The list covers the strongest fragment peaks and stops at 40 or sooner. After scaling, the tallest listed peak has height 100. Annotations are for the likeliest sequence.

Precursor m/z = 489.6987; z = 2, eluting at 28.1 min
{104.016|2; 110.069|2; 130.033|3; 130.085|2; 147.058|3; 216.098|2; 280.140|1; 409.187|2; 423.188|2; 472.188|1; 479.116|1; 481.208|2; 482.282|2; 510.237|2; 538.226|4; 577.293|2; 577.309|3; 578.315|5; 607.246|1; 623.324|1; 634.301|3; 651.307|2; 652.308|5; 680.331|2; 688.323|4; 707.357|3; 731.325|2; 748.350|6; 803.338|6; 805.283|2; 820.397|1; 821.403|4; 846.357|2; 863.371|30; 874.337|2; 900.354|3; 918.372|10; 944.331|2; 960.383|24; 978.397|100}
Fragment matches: no assignments
Proposed peptide: unidentified
Measured neutral mass: 977.383 Da

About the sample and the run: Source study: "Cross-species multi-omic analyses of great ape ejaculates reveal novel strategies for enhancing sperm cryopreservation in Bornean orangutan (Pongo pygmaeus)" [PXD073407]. The study's record names Pan troglodytes and Pongo pygmaeus. Sample conditions: material: seminal plasma. Protease: trypsin. Instrument used: Orbitrap Fusion.